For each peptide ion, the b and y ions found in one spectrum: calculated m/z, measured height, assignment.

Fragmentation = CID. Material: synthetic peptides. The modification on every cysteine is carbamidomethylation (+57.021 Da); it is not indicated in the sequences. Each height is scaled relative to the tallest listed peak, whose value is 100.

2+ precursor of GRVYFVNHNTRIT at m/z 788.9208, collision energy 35
313.198	2	b3
389.251	1	y3
428.225	2	y7++
476.262	3	b4
487.254	3	b8++
490.298	4	y4
544.275	10	b9++
551.294	3	y9++
594.799	5	b10++
604.341	7	y5
623.330	8	b5
632.825	4	y10++
672.850	100	b11++
682.359	7	y11++
722.398	11	b6
729.392	30	b12++
741.400	14	y6
760.410	7	y12++
836.441	13	b7
855.443	16	y7
954.512	12	y8
973.500	9	b8
1087.543	7	b9
1101.580	10	y9
1188.591	2	b10
1264.643	9	y10
1363.712	12	y11

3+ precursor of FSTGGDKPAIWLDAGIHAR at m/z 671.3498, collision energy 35
235.108	3	b2
246.156	5	y2
248.653	2	y4++
277.164	3	y5++
312.682	18	y6++
347.164	1	b7++
370.196	7	y7++
383.215	21	y3
426.738	14	y8++
450.198	1	b5
487.751	1	b10++
496.299	14	y4
519.778	16	y9++
553.320	57	y5
565.225	8	b6
576.320	3	y10++
580.790	11	b11++
611.838	1	y11++
624.358	37	y6
637.332	14	b12++
660.365	11	y12++
693.320	4	b7
694.846	8	b13++
724.412	8	y13++
730.364	8	b14++
739.385	100	y7
758.875	7	b15++
781.926	5	y14++
810.436	15	y15++
815.417	3	b16++
838.947	42	y16++
852.469	36	y8
861.410	8	b9
883.947	14	b17++
889.471	64	y17++
919.465	10	b18++
932.987	18	y18++
974.494	35	b10
1038.548	12	y9
1160.573	13	b11
1273.658	3	b12
1319.722	3	y12
1388.684	5	b13

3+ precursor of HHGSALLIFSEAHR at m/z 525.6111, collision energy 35
175.119	11	y1
245.611	3	b5++
275.125	26	b2
300.148	9	y5++
302.154	6	b6++
312.178	17	y2
332.147	6	b3
358.696	46	b7++
373.683	34	y6++
383.215	26	y3
415.238	43	b8++
419.179	9	b4
430.225	26	y7++
486.767	23	y8++
488.772	29	b9++
490.216	29	b5
512.258	23	y4
532.288	6	b10++
543.309	3	y9++
596.809	6	b11++
599.290	57	y5
603.300	29	b6
622.343	17	y11++
632.328	14	b12++
650.854	100	y12++
700.857	14	b13++
716.384	63	b7
719.383	46	y13++
746.358	80	y6
829.468	26	b8
859.442	17	y7
976.536	6	b9

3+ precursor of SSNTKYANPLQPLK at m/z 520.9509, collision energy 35
175.071	11	b2
243.158	1	y4++
260.197	18	y2
289.114	2	b3
348.226	100	y6++
357.250	18	y3
390.162	14	b4
405.248	16	y7++
433.704	7	b8++
440.766	7	y8++
482.230	18	b9++
485.308	34	y4
538.772	11	b10++
586.345	30	y10++
598.392	8	y5
602.801	14	b11++
636.869	28	y11++
651.328	1	b12++
681.320	5	b6
693.891	52	y12++
695.445	70	y6
707.870	8	b13++
737.407	7	y13++
752.357	8	b7
809.488	6	y7
866.400	27	b8

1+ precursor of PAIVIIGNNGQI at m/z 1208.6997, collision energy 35
381.250	14	b4
494.334	54	b5
545.268	3	y5
602.289	28	y6
607.418	63	b6
664.439	20	b7
715.373	67	y7
778.482	22	b8
828.457	37	y8
892.525	33	b9
927.526	13	y9
949.547	19	b10
1040.610	7	y10
1077.605	100	b11
1111.647	1	y11

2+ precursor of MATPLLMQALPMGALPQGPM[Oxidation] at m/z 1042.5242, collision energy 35
545.239	15	y5
627.353	2	b6
658.323	5	y6
758.394	3	b7
786.381	2	y8
886.453	3	b8
957.490	8	b9
1014.475	100	y10
1070.574	52	b10
1127.559	11	y11
1198.596	4	y12
1298.667	3	b12
1326.654	6	y13
1426.725	5	b14
1457.695	3	y14
1539.810	17	b15
1570.779	2	y15
1764.921	2	b17
1780.916	1	y17
1821.942	1	b18